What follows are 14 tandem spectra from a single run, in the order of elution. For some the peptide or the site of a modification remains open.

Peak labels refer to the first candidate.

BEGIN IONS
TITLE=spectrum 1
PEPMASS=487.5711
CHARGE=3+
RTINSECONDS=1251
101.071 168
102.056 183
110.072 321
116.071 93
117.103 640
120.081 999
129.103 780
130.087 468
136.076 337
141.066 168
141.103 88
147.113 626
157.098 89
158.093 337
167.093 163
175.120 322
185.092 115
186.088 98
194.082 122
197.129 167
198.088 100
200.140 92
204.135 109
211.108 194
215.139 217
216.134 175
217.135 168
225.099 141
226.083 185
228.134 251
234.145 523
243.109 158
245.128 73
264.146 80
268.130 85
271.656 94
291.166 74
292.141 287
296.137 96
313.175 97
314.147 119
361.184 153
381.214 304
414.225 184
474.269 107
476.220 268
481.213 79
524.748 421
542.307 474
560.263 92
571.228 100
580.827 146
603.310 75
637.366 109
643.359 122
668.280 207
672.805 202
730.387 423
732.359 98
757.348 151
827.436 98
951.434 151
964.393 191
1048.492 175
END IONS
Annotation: 147.113 [y1], 234.145 [y2], 381.214 [y3], 757.348 [y6], 951.434 [y7], 476.220 [y7²⁺], 1048.492 [y8], 524.748 [y8²⁺], 560.263 [y9²⁺], 228.134 [b2], 129.103 [y1-H2O], 130.087 [y1-NH3], 216.134 [y2-H2O], 672.805 [y11-NH3²⁺], 211.108 [b2-NH3], 200.140 [a2], 314.147 [internal-QNA], 571.228 [internal-H[+57.0215]NFD], 668.280 [internal-PH[+57.0215]NFD], 101.071 [Q immonium], 110.072 [H immonium], 120.081 [F immonium]
Ranking:
1. VQNAPH[+57.0215]NFDFSK, more likely than not, 75%

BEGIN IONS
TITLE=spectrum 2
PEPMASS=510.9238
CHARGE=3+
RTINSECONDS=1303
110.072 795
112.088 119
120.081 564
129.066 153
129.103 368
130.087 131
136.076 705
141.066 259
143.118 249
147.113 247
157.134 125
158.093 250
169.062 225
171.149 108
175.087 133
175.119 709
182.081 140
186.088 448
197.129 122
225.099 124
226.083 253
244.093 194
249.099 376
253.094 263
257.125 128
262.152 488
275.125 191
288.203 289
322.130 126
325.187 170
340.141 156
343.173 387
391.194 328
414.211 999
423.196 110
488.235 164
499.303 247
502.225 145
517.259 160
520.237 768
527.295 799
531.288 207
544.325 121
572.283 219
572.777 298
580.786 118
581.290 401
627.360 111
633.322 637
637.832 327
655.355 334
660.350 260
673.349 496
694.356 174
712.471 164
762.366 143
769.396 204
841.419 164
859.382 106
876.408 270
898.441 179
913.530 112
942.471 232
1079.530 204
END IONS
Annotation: 175.119 [y1], 262.152 [y2], 391.194 [y3], 520.237 [y4], 633.322 [y5], 762.366 [y6], 876.408 [y7], 343.173 [b3], 414.211 [b4], 527.295 [b5], 655.355 [b6], 769.396 [b7], 898.441 [b8], 158.093 [y1-NH3], 502.225 [y4-H2O], 859.382 [y7-NH3], 499.303 [a5], 627.360 [a6], 112.088 [R-NH3 immonium]
Ranking:
1. RAN[+0.9840]ALQNELEESR, highly likely, 90%
Mods: deamidation on N3

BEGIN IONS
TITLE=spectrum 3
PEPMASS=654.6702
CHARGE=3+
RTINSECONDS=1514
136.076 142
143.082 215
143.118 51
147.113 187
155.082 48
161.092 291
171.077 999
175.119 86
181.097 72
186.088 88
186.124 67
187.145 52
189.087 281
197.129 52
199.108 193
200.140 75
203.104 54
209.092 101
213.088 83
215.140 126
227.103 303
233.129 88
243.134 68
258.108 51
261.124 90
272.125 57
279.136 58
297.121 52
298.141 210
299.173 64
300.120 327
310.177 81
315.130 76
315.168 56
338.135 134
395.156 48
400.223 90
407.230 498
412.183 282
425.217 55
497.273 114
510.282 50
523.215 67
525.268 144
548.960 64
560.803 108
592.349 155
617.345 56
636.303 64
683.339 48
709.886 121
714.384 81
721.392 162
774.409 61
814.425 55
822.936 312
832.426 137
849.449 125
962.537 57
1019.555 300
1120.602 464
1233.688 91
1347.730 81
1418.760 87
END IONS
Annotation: nothing assigned
Ranking: unknown

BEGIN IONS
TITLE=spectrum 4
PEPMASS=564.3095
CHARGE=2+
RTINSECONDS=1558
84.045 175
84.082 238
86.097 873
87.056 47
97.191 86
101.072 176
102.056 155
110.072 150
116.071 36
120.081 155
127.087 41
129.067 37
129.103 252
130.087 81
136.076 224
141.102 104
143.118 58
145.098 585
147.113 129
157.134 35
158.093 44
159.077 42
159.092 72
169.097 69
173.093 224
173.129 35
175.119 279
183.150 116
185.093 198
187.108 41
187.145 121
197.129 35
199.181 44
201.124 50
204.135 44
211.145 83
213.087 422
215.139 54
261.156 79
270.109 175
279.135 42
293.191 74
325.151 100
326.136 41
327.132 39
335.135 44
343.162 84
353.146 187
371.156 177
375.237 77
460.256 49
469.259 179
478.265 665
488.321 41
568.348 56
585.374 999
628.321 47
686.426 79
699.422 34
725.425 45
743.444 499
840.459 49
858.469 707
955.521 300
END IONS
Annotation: 175.119 [y1], 375.237 [y3], 488.321 [y4], 585.374 [y5], 293.191 [y5²⁺], 686.426 [y6], 743.444 [y7], 858.469 [y8], 955.521 [y9], 478.265 [y9²⁺], 173.093 [b2], 158.093 [y1-NH3], 568.348 [y5-NH3], 725.425 [y7-H2O], 840.459 [y8-H2O], 469.259 [y9-H2O²⁺], 145.098 [a2], 141.102 [internal-AP-CO], 159.077 [internal-GT], 169.097 [internal-AP], 173.129 [internal-IS-CO], 183.150 [internal-PI-CO], 185.093 [internal-PD-CO], 201.124 [internal-IS], 211.145 [internal-PI], 213.087 [internal-PD], 270.109 [internal-PDG], 371.156 [internal-PDGT], 86.097 [L/I immonium]
Ranking:
1. TAPDGTPISLR, almost certain, 99%
Mods: none
Termini: one end was not made by the enzyme

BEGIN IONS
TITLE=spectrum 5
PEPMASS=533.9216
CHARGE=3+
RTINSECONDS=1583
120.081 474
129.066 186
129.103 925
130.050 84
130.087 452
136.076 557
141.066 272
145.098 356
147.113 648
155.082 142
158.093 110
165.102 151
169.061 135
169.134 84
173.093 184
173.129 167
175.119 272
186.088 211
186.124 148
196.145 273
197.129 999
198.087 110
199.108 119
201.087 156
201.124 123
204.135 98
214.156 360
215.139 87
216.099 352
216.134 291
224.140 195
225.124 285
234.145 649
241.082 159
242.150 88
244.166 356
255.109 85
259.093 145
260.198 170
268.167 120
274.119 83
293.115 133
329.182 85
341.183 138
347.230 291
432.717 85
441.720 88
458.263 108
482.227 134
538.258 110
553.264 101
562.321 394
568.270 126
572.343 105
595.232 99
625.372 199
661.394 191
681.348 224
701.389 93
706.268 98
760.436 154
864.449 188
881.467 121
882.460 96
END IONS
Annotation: 147.113 [y1], 234.145 [y2], 347.230 [y3], 562.321 [y5], 661.394 [y6], 242.150 [b2], 595.232 [b5], 129.103 [y1-H2O], 130.087 [y1-NH3], 216.134 [y2-H2O], 458.263 [y4-NH3], 224.140 [b2-H2O], 225.124 [b2-NH3], 706.268 [b6-H2O], 214.156 [a2], 329.182 [internal-SQL]
Ranking:
1. QLEEAESQVSQLSK plus an aluminium ion in place of three protons (+23.958 Da), site not determined, highly likely, 90%

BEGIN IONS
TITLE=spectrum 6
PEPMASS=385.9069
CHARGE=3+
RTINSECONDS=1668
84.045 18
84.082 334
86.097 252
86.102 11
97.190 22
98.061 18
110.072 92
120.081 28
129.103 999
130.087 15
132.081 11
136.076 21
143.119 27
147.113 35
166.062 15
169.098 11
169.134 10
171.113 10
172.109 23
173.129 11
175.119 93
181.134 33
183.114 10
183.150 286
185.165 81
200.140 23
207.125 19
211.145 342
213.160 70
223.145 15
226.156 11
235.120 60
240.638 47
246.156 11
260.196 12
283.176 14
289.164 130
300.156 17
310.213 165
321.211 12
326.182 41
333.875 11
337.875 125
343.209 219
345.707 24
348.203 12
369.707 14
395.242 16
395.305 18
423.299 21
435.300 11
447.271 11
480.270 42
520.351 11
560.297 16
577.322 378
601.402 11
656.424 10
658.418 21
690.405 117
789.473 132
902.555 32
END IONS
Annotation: 175.119 [y1], 246.156 [y2], 343.209 [y3], 172.109 [y3²⁺], 480.270 [y4], 240.638 [y4²⁺], 577.322 [y5], 289.164 [y5²⁺], 690.405 [y6], 345.707 [y6²⁺], 789.473 [y7], 395.242 [y7²⁺], 902.555 [y8], 333.875 [y9³⁺], 326.182 [y3-NH3], 560.297 [y5-NH3], 129.103 [a1], 226.156 [a2], 169.098 [internal-PA], 183.150 [internal-PL-CO], 185.165 [internal-LV-CO], 207.125 [internal-PH-CO], 211.145 [internal-PL], 213.160 [internal-LV], 235.120 [internal-PH], 310.213 [internal-PLV], 348.203 [internal-LPH], 423.299 [internal-PLVL], 447.271 [internal-VLPH], 520.351 [internal-PLVLP], 86.097 [L/I immonium], 110.072 [H immonium]
Ranking:
1. [+57.0215]-VPLVLPHPAR, more likely than not, 75%

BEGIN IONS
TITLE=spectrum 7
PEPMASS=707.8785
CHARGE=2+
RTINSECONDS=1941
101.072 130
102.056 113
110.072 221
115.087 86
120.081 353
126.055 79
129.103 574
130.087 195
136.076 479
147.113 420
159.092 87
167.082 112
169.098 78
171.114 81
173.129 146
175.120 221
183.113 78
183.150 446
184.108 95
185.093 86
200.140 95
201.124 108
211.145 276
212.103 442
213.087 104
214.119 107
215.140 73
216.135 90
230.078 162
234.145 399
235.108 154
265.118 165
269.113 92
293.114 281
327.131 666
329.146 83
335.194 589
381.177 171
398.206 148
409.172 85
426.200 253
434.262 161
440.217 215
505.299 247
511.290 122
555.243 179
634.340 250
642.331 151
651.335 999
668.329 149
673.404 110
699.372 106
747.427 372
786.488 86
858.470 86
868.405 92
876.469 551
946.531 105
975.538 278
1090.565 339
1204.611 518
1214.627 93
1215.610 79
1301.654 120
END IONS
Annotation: nothing assigned
Ranking: no peptide assigned

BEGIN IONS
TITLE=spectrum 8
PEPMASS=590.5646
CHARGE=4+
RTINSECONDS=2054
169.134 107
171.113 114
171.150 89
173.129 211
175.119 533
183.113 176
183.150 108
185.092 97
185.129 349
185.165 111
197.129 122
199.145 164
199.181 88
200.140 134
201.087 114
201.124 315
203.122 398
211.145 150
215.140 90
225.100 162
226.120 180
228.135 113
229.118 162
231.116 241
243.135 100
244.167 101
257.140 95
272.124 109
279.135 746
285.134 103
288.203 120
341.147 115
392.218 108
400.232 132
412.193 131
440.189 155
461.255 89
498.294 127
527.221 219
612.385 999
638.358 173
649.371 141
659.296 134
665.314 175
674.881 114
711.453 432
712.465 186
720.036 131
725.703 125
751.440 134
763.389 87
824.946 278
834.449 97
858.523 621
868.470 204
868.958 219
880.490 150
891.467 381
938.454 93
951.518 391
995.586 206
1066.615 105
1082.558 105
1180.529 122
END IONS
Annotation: 175.119 [y1], 612.385 [y5], 711.453 [y6], 858.523 [y7], 995.586 [y8], 498.294 [y8²⁺], 171.113 [b2], 1082.558 [b20-H2O²⁺]
Ranking:
1. AVAQQHSPADLENHFVPLVQR as its M+3 isotope, more likely than not, 80%
2. AVAQQHSPADLEN[+0.9840]HFVPLVQR as its M+2 isotope, less likely, 5%
The extra dalton could be deamidation or an isotope peak.

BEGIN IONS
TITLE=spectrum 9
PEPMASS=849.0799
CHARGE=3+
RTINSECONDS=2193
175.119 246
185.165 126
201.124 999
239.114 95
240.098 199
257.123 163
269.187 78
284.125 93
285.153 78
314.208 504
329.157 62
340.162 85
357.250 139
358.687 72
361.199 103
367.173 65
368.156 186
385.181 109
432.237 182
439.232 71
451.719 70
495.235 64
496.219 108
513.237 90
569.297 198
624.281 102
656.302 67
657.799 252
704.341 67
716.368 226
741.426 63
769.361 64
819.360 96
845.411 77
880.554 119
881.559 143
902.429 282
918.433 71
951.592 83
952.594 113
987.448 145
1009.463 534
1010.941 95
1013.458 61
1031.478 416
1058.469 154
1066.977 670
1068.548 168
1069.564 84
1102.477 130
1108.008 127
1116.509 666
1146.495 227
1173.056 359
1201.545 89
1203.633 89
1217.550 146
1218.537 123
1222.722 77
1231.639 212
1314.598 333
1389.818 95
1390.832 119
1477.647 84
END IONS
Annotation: 175.119 [y1], 361.199 [y2], 432.237 [y3], 569.297 [y4], 285.153 [y4²⁺], 716.368 [y5], 358.687 [y5²⁺], 845.411 [y6], 902.429 [y7], 451.719 [y7²⁺], 1031.478 [y8], 1146.495 [y9], 1217.550 [y10], 1314.598 [y11], 657.799 [y11²⁺], 1477.647 [y12], 1009.463 [y17²⁺], 1066.977 [y18²⁺], 1116.509 [y19²⁺], 1173.056 [y20²⁺], 201.124 [b2], 314.208 [b3], 741.426 [b7], 1231.639 [b11], 1013.458 [y8-H2O], 1058.469 [y18-NH3²⁺], 1108.008 [y19-NH3²⁺], 1203.633 [a11], 284.125 [internal-PAD], 329.157 [internal-N[+0.9840]GR]
Ranking:
1. SLLVN[+0.9840]GRPTEYPADEGEFHAWR, almost certain, 99%
Mods: deamidation on N5

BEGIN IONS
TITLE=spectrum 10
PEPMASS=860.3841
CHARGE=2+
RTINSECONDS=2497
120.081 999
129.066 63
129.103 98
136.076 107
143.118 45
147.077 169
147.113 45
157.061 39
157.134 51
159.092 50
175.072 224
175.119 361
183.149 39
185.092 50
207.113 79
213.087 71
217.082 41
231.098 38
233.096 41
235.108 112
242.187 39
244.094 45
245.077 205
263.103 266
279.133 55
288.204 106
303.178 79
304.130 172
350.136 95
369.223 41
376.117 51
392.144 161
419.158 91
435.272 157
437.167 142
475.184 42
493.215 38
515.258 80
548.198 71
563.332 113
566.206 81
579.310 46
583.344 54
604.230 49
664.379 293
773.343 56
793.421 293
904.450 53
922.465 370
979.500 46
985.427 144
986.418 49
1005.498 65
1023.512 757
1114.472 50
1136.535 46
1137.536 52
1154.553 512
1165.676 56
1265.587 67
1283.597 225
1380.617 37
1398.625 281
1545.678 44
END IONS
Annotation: nothing assigned
Ranking: no reliable match

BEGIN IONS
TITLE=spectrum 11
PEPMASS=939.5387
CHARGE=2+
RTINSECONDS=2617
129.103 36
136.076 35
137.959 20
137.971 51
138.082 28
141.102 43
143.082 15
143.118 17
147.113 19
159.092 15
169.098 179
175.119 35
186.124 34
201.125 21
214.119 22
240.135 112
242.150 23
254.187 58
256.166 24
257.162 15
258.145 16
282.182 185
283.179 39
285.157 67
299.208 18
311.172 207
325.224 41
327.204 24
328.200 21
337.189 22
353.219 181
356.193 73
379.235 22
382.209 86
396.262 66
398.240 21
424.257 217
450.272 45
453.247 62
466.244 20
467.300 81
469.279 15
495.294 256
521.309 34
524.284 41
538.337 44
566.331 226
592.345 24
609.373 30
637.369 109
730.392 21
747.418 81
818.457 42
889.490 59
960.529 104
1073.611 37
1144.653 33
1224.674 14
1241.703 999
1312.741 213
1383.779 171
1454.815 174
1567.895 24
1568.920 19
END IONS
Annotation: 258.145 [y3], 889.490 [y9], 960.529 [y10], 1073.611 [y11], 1144.653 [y12], 1241.703 [y13], 1312.741 [y14], 1383.779 [y15], 1454.815 [y16], 1567.895 [y17], 143.082 [b2], 240.135 [b3], 311.172 [b4], 424.257 [b5], 495.294 [b6], 566.331 [b7], 637.369 [b8], 169.098 [y2-H2O], 353.219 [y4-H2O], 1224.674 [y13-NH3], 283.179 [a4], 396.262 [a5], 467.300 [a6], 538.337 [a7], 609.373 [a8], 214.119 [internal-AAA], 256.166 [internal-AIA], 282.182 [internal-PAI], 327.204 [internal-AIAA], 136.076 [Y immonium]
Ranking:
1. AAPAIAAAPALAYGARAIAAP, almost certain, 99%
Mods: none
Termini: one end was not made by the enzyme

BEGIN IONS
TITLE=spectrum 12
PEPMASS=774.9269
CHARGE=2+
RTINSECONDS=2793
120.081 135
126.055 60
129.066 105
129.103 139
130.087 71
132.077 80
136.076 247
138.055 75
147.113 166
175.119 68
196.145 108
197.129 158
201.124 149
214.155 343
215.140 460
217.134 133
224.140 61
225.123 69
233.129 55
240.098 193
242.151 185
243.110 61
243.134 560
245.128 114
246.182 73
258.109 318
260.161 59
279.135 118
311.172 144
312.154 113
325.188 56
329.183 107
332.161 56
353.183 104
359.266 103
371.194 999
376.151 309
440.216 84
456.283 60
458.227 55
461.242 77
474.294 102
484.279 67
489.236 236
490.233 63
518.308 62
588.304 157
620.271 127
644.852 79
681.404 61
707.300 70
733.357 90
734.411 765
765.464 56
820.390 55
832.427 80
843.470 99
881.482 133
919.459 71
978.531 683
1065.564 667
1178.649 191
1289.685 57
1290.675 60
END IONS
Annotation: 147.113 [y1], 246.182 [y2], 359.266 [y3], 474.294 [y4], 734.411 [y6], 881.482 [y7], 978.531 [y8], 1065.564 [y9], 1178.649 [y10], 243.134 [b2], 371.194 [b3], 484.279 [b4], 129.103 [y1-H2O], 130.087 [y1-NH3], 456.283 [y4-H2O], 1289.685 [y11-NH3], 644.852 [y11-H2O²⁺], 225.123 [b2-H2O], 353.183 [b3-H2O], 215.140 [a2], 201.124 [internal-IS], 214.155 [internal-QI-CO], 217.134 [internal-PF-CO], 240.098 [internal-EQ-H2O], 242.151 [internal-QI], 245.128 [internal-PF], 258.109 [internal-EQ], 311.172 [internal-QIS-H2O], 329.183 [internal-QIS], 332.161 [internal-SPF], 376.151 [internal-P[+15.9949]FD], 458.227 [internal-EQIS], 489.236 [internal-P[+15.9949]FDL], 588.304 [internal-P[+15.9949]FDLV], 620.271 [internal-PFP[+15.9949]FD], 733.357 [internal-PFP[+15.9949]FDL], 120.081 [F immonium]
Ranking:
1. IEQISPFP[+15.9949]FDLVK, more likely than not, 75%

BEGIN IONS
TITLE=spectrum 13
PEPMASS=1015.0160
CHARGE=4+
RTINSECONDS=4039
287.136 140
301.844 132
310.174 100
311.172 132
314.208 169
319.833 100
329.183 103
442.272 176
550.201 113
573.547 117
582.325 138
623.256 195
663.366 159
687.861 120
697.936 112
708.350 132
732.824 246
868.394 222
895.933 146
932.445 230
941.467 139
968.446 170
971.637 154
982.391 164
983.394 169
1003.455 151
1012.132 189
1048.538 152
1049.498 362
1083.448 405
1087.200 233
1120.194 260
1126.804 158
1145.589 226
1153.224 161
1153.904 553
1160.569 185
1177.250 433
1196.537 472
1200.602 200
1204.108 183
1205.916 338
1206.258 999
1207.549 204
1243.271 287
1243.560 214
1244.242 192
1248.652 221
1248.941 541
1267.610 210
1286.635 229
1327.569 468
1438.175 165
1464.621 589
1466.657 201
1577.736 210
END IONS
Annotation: 623.256 [y5], 982.391 [y8], 1083.448 [y9], 1196.537 [y10], 1327.569 [y11], 1464.621 [y12], 732.824 [y12²⁺], 1577.736 [y13], 868.394 [y15²⁺], 1003.455 [y18²⁺], 1267.610 [y23²⁺], 1438.175 [y26²⁺], 1120.194 [y30³⁺], 1153.224 [y31³⁺], 1205.916 [y33³⁺], 314.208 [b3], 442.272 [b4], 1145.589 [b32³⁺], 582.325 [b6-H2O], 287.136 [internal-QSA], 311.172 [internal-IQS-H2O], 329.183 [internal-IQS], 983.394 [y8 M+1], 1206.258 [y33³⁺ M+1]
Ranking:
1. SIIQSAVTLLRPEDSELAQAAQSAIHMLTTEEYGMD[-18.0106]R, less likely, 35%

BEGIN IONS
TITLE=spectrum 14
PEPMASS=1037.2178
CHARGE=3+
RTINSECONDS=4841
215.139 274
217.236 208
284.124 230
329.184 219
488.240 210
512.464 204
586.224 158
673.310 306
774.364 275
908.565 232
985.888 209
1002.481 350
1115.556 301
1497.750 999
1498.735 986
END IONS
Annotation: 673.310 [y5], 774.364 [y6], 1002.481 [y8], 1115.556 [y9], 1497.750 [y13], 215.139 [b2], 329.184 [b3], 284.124 [internal-PAD]
Ranking:
1. TLNPDIQVILLSATMPADVLEVTGYFMR as its M+2 isotope, highly likely, 85%
Mods: none

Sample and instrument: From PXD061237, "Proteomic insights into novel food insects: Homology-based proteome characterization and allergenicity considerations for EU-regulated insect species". Peptides were produced with trypsin as the protease. For these measurements the instrument was Q Exactive HF.